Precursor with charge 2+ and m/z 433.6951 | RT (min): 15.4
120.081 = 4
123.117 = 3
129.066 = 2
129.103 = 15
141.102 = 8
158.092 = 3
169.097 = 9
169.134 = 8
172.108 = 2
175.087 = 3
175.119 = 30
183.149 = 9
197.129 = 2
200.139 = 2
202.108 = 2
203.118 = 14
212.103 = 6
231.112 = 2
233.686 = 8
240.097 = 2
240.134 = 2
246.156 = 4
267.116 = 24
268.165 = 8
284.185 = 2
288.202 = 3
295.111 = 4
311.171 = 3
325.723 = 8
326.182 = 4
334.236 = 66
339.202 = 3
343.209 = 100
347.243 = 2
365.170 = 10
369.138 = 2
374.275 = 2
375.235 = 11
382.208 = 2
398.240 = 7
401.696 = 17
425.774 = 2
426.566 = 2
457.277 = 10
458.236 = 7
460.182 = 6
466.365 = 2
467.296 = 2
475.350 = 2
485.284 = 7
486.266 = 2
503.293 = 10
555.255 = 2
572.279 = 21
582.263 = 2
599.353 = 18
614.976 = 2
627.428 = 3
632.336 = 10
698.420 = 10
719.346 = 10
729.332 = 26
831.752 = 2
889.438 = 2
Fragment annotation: 120.08 F immonium, 158.09 y1-NH3, 175.12 y1, 231.11 b2-CH4SO, 246.16 y2, 267.12 a2, 295.11 b2, 326.18 y3-NH3, 343.21 y3, 401.70 precursor-CH4SO(2+), 458.24 y4, 460.18 b4-CH4SO, 555.26 y5-NH3, 572.28 y5, 719.35 y6
Interpretation: M[Oxidation]FNDPAR
Confidence: 99%
Mods: oxidation on M1
Precursor mass error: +0.5 ppm
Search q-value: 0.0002
Precursor neutral mass: 865.376 Da
Stretches of unproven order: none
Probably co-isolated: AKPIGAEEQSIR (3+), giving 200.14 b2, 288.20 y2, 375.24 y3, 467.30 b5, 503.29 y4, 632.34 y5, 889.44 y8

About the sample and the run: The material is from Candidatus Thiodictyon syntrophicum str. Cad16. Sample details: strain: Cad16T; genome: GCA_002813775.1; material: cells from in situ dialysis bag culture; medium: autotrophic Pfennig's medium II; setting: Lake Cadagno chemocline, in situ. The protease here was trypsin. Mass spectrometer: Q Exactive. Fragmentation method: HCD.